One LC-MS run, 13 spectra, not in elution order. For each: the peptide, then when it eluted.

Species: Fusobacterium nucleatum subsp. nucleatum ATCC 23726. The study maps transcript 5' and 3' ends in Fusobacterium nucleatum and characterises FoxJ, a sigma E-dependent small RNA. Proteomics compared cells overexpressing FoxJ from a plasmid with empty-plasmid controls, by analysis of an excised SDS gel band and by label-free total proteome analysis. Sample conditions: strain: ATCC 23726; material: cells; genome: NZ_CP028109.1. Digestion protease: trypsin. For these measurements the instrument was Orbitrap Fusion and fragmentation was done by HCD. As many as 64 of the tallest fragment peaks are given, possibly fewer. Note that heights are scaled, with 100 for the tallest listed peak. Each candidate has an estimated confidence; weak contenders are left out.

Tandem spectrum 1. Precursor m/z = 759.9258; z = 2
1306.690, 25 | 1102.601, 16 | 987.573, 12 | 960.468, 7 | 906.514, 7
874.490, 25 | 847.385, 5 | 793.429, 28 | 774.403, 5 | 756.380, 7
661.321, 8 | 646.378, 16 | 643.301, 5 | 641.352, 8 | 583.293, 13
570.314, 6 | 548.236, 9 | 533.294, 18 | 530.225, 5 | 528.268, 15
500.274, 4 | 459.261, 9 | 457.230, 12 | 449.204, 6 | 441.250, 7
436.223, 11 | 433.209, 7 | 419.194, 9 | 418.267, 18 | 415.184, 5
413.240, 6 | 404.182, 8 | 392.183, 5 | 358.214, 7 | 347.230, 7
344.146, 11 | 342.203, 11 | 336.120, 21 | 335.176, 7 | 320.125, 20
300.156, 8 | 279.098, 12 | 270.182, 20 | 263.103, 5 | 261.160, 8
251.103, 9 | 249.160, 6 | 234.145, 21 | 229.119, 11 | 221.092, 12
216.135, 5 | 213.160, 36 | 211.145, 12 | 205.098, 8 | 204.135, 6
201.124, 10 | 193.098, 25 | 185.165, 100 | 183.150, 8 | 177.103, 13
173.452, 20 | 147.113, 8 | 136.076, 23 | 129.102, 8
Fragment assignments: 147.113 y1, 234.145 y2, 347.230 y3, 418.267 y4, 533.294 y5, 646.378 y6, 874.490 y8, 987.573 y9, 1102.601 y10, 1306.690 y12, 213.160 b2, 270.182 b3, 129.102 y1-H2O, 216.135 y2-H2O, 185.165 a2, 300.156 int LDA, 320.125 int GFD, 342.203 int IDL, 344.146 int DID, 413.240 int LLDA, 419.194 int VGFD, 433.209 int GFDI, 457.230 int DIDL
Proposed sequence: IVGFDIDLLDAISK
Confidence in the match: 99%
RT: 129.5 min

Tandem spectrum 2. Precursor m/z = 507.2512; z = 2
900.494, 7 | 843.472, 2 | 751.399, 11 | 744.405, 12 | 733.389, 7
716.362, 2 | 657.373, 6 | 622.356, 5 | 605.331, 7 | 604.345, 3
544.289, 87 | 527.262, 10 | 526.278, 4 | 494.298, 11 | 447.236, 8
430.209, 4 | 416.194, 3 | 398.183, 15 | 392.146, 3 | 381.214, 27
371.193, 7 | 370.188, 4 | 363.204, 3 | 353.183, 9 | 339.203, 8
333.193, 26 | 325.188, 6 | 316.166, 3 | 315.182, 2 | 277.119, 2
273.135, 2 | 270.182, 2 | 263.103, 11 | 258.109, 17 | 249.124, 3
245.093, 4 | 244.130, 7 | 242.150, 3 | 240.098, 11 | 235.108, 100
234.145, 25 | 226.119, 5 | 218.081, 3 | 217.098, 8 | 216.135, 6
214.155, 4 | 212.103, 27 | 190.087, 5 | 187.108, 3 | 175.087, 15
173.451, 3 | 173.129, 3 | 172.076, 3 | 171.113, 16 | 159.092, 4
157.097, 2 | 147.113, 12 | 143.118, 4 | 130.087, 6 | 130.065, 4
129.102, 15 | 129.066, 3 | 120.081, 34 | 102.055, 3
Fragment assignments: 147.113 y1, 234.145 y2, 381.214 y3, 494.298 y4, 622.356 y5, 751.399 y6, 263.103 b2, 392.146 b3, 129.102 y1-H2O, 130.087 y1-NH3, 216.135 y2-H2O, 363.204 y3-H2O, 604.345 y5-H2O, 605.331 y5-NH3, 733.389 y6-H2O, 245.093 b2-H2O, 235.108 a2, 214.155 int QI-CO, 240.098 int EQ-H2O, 242.150 int QI, 249.124 int FE-CO, 258.109 int EQ, 277.119 int FE, 353.183 int EQI-H2O, 371.193 int EQI, 102.055 Imm-E, 120.081 Imm-F
Proposed sequence: DFEQIFSK
Confidence in the match: 99%
Further peaks fit a co-eluting peptide: LGVSIPNWK, charge 2, m/z 507.29; its peaks: 171.113 b2, 270.182 b3, 333.193 y2, 447.236 y3, 544.289 y4, 657.373 y5, 744.405 y6, 843.472 y7, 900.494 y8
RT: 84.9 min

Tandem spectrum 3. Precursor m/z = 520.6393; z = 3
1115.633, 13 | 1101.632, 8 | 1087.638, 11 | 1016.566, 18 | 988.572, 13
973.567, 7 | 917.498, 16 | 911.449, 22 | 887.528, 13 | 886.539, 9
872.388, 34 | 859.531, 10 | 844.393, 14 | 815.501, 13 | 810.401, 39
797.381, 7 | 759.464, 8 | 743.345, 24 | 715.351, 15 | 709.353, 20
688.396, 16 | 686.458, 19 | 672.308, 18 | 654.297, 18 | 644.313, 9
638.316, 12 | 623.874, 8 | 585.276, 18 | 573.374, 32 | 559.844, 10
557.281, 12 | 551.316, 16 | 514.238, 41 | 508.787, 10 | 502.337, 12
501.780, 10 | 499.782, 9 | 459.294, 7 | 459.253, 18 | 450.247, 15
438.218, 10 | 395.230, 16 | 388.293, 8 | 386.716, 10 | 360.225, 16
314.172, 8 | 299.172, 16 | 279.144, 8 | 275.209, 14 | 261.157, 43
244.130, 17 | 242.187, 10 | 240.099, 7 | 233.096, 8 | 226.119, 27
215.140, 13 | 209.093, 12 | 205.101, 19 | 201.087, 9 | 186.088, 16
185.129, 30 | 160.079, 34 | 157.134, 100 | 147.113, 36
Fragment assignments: 147.113 y1, 261.157 y2, 360.225 y3, 459.294 y4, 559.844 y10++, 623.874 y11++, 688.396 y12++, 185.129 b2, 314.172 b3, 501.780 b9++, 551.316 b10++, 244.130 y2-NH3, 157.134 a2
Proposed sequence: ALEQGHRPIVVVNK
Confidence in the match: 99%
Further peaks fit a co-eluting peptide: ERNNASAEIANLKK, charge 3, m/z 519.95; its peaks: 275.209 y2, 388.293 y3, 502.337 y4, 514.238 b4, 573.374 y5, 585.276 b5, 672.308 b6, 686.458 y6, 743.345 b7, 815.501 y7, 872.388 b8, 886.539 y8, 973.567 y9
RT: 42.5 min

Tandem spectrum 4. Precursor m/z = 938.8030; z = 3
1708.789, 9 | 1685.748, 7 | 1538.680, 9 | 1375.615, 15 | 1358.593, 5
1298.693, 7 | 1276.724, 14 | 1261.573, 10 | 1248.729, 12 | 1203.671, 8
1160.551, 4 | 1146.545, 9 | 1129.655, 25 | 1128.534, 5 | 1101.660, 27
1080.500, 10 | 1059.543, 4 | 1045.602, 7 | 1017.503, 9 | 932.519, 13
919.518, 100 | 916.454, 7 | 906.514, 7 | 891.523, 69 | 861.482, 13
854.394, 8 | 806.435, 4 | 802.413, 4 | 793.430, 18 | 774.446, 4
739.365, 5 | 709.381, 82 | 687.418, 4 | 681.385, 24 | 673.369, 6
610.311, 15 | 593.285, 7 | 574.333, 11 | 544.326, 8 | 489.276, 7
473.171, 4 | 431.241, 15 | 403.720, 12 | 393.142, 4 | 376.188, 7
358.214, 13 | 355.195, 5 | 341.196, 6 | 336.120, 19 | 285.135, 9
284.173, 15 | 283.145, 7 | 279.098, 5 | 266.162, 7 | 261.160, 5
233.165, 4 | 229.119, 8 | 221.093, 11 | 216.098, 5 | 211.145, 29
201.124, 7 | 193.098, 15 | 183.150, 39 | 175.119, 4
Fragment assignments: 284.173 y2, 431.241 y3, 544.326 y4, 673.369 y5, 802.413 y6, 916.454 y7, 1017.503 y8, 1146.545 y9, 1261.573 y10, 1375.615 y11, 1538.680 y12, 1685.748 y13, 610.311 b5, 709.381 b6, 355.195 b6++, 806.435 b7, 403.720 b7++, 919.518 b8, 1129.655 b10, 1276.724 b11, 266.162 y2-H2O, 1128.534 y9-H2O, 1358.593 y11-NH3, 593.285 b5-NH3, 681.385 a6, 891.523 a8, 1101.660 a10, 1248.729 a11, 183.150 int PI-CO, 211.145 int PI, 216.098 int TN, 233.165 int IF-CO, 261.160 int IF, 285.135 int FH, 358.214 int PIF, 393.142 int YND
Proposed sequence: (pyro)-QRVWGVPIPIFYNDETNEEIFHK
Confidence in the match: 99%
RT: 124.5 min

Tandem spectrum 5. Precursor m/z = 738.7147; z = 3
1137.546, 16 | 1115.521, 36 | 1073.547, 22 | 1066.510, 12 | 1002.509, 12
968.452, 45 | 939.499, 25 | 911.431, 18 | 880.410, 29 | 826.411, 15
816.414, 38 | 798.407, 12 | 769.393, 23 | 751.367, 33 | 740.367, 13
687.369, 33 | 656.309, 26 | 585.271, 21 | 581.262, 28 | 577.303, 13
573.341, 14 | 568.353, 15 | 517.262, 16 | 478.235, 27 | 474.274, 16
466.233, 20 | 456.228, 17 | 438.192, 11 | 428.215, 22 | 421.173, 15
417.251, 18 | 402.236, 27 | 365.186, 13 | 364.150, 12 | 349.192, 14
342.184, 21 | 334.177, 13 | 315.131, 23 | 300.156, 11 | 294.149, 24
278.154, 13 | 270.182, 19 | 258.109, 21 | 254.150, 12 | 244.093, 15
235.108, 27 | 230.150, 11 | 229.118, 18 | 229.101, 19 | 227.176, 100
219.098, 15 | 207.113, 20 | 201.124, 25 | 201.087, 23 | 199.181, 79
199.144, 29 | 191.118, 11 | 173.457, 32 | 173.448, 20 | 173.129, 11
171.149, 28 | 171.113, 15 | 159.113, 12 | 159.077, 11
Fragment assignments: 278.154 y2, 349.192 y3, 478.235 y4, 577.303 y5, 740.367 y6, 911.431 y8, 968.452 y9, 1115.521 y10, 199.144 b2, 270.182 b3, 417.251 b4, 573.341 b6, 171.149 a2, 244.093 int GDA, 258.109 int DAA, 300.156 int VEA, 315.131 int GDAA
Proposed sequence: VVAFVGVGDAAIFGGNYVEAMK
Confidence in the match: 99%
Further peaks fit a co-eluting peptide: ILIPMINEAIGIYAEGIASVEGIDTAM(ox)K, charge 4, m/z 737.89; its peaks: 227.176 b2, 294.149 y2, 365.186 y3, 466.233 y4, 568.353 b5, 581.262 y5, 751.367 y7, 880.410 y8, 1066.510 y10, 1137.546 y11
RT: 134.4 min

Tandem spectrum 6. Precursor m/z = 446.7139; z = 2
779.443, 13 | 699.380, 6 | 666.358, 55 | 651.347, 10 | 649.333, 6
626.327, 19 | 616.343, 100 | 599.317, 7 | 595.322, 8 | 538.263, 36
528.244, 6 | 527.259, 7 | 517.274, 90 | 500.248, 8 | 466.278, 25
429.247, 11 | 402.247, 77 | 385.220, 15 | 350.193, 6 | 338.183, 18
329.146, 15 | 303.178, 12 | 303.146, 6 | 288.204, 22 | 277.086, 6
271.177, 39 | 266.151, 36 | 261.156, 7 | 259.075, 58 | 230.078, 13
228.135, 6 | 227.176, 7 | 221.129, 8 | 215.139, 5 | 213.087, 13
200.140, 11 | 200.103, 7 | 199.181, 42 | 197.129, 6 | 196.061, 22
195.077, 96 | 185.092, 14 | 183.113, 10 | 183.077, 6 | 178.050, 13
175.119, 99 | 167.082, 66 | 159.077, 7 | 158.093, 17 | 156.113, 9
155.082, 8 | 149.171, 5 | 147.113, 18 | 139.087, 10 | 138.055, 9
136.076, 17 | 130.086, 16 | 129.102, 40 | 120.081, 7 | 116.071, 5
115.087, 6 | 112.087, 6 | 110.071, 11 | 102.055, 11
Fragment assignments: 175.119 y1, 288.204 y2, 402.247 y3, 517.274 y4, 616.343 y5, 277.086 b2, 158.093 y1-NH3, 271.177 y2-NH3, 385.220 y3-NH3, 500.248 y4-NH3, 599.317 y5-NH3, 699.380 y6-CH4SO, 213.087 b2-CH4SO, 259.075 b2-H2O, 102.055 a1, 200.140 int NI-CO, 228.135 int NI, 230.078 int DN, 329.146 int VDN, 112.087 Imm-R-NH3
Proposed sequence: EM(ox)VDNIR
Confidence in the match: 99%
RT: 32.7 min

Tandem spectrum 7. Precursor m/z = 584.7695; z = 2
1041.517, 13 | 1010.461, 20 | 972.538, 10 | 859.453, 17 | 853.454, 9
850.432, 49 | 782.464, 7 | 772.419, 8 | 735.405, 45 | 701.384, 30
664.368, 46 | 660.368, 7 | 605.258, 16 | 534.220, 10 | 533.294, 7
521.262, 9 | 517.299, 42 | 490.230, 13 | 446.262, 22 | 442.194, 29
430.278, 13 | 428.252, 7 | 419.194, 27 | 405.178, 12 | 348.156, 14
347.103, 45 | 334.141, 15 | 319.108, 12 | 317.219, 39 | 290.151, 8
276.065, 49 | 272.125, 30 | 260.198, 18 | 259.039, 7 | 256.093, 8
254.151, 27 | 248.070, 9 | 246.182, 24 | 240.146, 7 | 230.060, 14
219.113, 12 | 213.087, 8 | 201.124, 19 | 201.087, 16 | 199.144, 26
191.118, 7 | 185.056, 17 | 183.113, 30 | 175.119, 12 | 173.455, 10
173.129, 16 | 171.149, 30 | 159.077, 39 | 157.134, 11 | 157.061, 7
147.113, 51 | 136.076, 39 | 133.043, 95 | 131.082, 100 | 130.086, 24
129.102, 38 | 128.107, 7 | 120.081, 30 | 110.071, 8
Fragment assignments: 147.113 y1, 246.182 y2, 317.219 y3, 446.262 y4, 517.299 y5, 664.368 y6, 735.405 y7, 850.432 y8, 1010.461 y9, 159.077 b2, 319.108 b3, 129.102 y1-H2O, 130.086 y1-NH3, 428.252 y4-H2O, 131.082 a2, 272.125 int AEA, 290.151 int AFA, 334.141 int DAF, 347.103 int AC(cam)D, 348.156 int FAE, 405.178 int DAFA, 419.194 int AFAE, 120.081 Imm-F, 133.043 Imm-C(cam)
Proposed sequence: SAC(cam)DAFAEAVK
Confidence in the match: 99%
RT: 61.7 min

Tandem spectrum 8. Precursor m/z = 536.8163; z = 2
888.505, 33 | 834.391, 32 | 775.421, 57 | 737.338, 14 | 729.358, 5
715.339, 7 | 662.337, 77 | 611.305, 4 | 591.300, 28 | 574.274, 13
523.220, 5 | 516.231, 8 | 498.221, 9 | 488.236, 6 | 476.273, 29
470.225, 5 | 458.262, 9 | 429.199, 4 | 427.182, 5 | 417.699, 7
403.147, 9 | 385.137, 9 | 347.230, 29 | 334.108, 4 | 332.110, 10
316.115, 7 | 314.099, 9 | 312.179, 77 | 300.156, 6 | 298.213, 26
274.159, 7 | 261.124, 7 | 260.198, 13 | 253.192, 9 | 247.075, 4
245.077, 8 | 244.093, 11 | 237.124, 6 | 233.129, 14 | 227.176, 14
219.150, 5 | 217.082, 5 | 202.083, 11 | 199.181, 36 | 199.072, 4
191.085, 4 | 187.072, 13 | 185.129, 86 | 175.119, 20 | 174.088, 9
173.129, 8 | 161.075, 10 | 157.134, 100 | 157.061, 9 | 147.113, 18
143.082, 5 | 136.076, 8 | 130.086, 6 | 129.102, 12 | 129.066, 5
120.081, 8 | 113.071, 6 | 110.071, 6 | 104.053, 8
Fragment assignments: 147.113 y1, 260.198 y2, 347.230 y3, 476.273 y4, 591.300 y5, 662.337 y6, 775.421 y7, 888.505 y8, 185.129 b2, 298.213 b3, 129.102 y1-H2O, 130.086 y1-NH3, 458.262 y4-H2O, 574.274 y5-NH3, 157.134 a2, 187.072 int AD, 199.072 int ES-H2O, 199.181 int LL-CO, 217.082 int ES, 227.176 int LL, 245.077 int DE, 300.156 int LAD, 314.099 int DES-H2O, 316.115 int ADE, 332.110 int DES, 403.147 int ADES, 429.199 int LADE
Proposed sequence: ALLLADESLK
Confidence in the match: 99%
RT: 75.6 min

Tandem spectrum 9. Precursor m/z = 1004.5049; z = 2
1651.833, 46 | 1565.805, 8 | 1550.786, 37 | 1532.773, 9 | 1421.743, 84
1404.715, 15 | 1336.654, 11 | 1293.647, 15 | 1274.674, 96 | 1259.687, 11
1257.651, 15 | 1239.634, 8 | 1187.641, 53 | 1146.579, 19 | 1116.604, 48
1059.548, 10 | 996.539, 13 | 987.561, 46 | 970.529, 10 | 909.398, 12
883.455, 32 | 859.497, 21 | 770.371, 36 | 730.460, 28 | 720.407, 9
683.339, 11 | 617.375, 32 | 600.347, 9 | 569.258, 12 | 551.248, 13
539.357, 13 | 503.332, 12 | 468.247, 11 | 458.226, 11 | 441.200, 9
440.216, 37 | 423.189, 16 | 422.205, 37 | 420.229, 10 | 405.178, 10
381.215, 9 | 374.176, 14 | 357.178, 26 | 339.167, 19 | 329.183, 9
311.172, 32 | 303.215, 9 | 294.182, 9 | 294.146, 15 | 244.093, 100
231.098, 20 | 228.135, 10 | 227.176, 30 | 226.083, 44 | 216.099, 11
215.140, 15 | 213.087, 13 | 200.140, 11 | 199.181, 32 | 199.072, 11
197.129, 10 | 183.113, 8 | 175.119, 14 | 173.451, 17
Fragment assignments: 303.215 y2, 503.332 y4, 617.375 y5, 730.460 y6, 859.497 y7, 987.561 y8, 1116.604 y9, 1187.641 y10, 1274.674 y11, 1421.743 y12, 1550.786 y13, 1651.833 y14, 244.093 b2, 357.178 b3, 458.226 b4, 600.347 y5-NH3, 970.529 y8-NH3, 1257.651 y11-NH3, 1404.715 y12-NH3, 1532.773 y13-H2O, 226.083 b2-H2O, 339.167 b3-H2O, 440.216 b4-H2O, 441.200 b4-NH3, 569.258 b5-H2O, 216.099 a2, 329.183 a3, 197.129 int IT-H2O, 200.140 int NI-CO, 213.087 int TE-H2O, 215.140 int IT, 228.135 int NI, 231.098 int TE
Proposed sequence: ENITEFSAEQEINSLRK
Confidence in the match: 99%
RT: 86.5 min

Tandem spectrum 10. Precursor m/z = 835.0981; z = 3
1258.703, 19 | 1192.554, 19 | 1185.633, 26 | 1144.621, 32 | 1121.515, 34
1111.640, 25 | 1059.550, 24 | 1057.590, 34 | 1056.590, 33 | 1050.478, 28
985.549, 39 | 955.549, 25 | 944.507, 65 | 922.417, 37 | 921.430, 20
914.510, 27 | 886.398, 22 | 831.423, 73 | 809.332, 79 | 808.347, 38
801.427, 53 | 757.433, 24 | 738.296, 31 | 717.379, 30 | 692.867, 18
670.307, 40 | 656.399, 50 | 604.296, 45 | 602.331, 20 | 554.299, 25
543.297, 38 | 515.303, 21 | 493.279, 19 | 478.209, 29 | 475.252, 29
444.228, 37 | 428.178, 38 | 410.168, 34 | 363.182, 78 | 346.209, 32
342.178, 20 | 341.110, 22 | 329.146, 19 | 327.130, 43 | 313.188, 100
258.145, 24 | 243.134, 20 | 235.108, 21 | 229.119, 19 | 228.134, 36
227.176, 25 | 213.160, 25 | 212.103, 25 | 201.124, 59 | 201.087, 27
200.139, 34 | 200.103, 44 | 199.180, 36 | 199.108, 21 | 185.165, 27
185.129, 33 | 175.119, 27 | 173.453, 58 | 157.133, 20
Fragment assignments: 346.209 y3, 475.252 y4, 604.296 y5, 717.379 y6, 831.423 y7, 944.507 y8, 1057.590 y9, 1144.621 y10, 185.129 b2, 313.188 b3, 444.228 b4, 543.297 b5, 258.145 y2-NH3, 157.133 a2, 515.303 a5, 327.130 int PND, 329.146 int EAQ, 428.178 int PNDT, 670.307 int PNDTIE
Proposed sequence: LAQMVPNDTIEFSLINIEEAQK
Confidence in the match: 99%
RT: 119.6 min

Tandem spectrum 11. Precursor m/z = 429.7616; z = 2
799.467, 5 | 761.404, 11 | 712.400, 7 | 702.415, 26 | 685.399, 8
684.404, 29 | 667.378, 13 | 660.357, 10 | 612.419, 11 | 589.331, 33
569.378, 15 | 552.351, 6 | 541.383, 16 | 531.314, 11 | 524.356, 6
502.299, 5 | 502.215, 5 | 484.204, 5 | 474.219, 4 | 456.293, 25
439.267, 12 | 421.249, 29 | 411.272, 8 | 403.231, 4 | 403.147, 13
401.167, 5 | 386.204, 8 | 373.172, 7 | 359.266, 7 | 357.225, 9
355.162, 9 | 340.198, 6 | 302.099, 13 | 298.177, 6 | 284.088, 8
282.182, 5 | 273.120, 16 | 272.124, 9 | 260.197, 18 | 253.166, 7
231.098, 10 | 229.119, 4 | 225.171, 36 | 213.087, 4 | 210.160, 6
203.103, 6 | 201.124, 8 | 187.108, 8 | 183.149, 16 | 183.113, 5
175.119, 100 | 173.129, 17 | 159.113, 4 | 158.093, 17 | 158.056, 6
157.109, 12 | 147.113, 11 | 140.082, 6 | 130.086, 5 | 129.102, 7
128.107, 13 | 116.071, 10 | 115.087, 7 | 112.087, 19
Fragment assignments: 175.119 y1, 403.231 y3, 502.299 y4, 589.331 y5, 702.415 y6, 357.225 b3, 456.293 b4, 569.378 b5, 684.404 b6, 157.109 y1-H2O, 158.093 y1-NH3, 273.120 y2-NH3, 386.204 y3-NH3, 253.166 b2-NH3, 340.198 b3-NH3, 439.267 b4-NH3, 552.351 b5-NH3, 667.378 b6-NH3, 541.383 a5, 421.249 precursor-NH3++, 159.113 int SV-CO, 187.108 int SV, 229.119 int LD, 112.087 Imm-R-NH3
Proposed sequence: RISVLDR
Confidence in the match: 99%
Further peaks fit a co-eluting peptide: VTEGDVLK, charge 2, m/z 430.74; its peaks: 147.113 y1, 201.124 b2, 260.197 y2, 359.266 y3, 502.215 b5, 531.314 y5, 660.357 y6, 761.404 y7
RT: 42.1 min

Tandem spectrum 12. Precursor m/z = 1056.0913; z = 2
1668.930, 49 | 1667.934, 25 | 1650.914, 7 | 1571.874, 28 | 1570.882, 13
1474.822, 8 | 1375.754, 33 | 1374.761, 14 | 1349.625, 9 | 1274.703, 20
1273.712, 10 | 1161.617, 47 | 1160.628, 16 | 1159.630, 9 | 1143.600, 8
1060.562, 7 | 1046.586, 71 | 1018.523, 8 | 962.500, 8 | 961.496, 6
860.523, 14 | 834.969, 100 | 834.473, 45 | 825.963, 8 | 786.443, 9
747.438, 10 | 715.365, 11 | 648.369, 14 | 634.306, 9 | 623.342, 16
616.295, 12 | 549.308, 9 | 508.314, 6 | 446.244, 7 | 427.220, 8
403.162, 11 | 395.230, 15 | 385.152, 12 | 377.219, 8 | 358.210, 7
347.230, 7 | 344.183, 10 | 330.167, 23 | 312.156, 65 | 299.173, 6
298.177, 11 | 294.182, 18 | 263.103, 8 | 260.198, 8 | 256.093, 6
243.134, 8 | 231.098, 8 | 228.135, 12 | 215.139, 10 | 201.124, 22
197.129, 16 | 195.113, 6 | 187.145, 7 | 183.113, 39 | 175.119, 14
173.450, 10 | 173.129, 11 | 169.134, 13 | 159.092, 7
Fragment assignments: 175.119 y1, 648.369 y6, 747.438 y7, 860.523 y8, 1046.586 y10, 1161.617 y11, 1274.703 y12, 1375.754 y13, 1474.822 y14, 1571.874 y15, 786.443 y15++, 1668.930 y16, 834.969 y16++, 201.124 b2, 330.167 b3, 1143.600 y11-H2O, 1650.914 y16-H2O, 825.963 y16-H2O++, 183.113 b2-H2O, 312.156 b3-H2O, 173.129 a2, 169.134 int PV-CO, 187.145 int TL-CO, 195.113 int PP, 197.129 int PV, 215.139 int TL, 231.098 int TE, 243.134 int EL, 294.182 int PPV, 298.177 int PVT, 344.183 int TEL, 395.230 int PPVT, 508.314 int PPVTL, 623.342 int PPVTLD
Proposed sequence: VTELPPVTLDGELVSSSVIR
Confidence in the match: 90%
RT: 104.1 min

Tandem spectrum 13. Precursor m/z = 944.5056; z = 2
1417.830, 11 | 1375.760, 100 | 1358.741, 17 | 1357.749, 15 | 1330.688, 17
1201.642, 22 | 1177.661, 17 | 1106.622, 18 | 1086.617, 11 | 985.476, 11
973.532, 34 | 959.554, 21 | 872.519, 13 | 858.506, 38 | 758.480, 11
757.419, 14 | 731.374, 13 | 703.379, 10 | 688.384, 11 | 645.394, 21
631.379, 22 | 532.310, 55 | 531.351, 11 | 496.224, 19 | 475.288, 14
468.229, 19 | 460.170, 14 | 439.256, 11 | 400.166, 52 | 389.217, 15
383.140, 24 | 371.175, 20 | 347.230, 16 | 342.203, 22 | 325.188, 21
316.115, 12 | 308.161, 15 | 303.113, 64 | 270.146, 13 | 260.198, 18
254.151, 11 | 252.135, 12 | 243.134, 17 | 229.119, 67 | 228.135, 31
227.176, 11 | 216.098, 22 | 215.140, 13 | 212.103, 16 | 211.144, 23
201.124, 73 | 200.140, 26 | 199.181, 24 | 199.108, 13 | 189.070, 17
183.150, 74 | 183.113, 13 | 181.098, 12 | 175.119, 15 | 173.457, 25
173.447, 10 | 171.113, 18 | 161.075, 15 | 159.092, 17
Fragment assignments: 260.198 y2, 531.351 y5, 645.394 y6, 758.480 y7, 872.519 y8, 959.554 y9, 1106.622 y10, 1177.661 y11, 1375.760 y13, 688.384 y13++, 189.070 b2, 303.113 b3, 400.166 b4, 1357.749 y13-H2O, 1358.741 y13-NH3, 383.140 b4-NH3, 496.224 b5-NH3, 161.075 a2, 252.135 int PTA-H2O, 270.146 int PTA, 325.188 int NPI
Proposed sequence: GMNPIPTAFSNLNGTIIK
Confidence in the match: 99%
RT: 105.9 min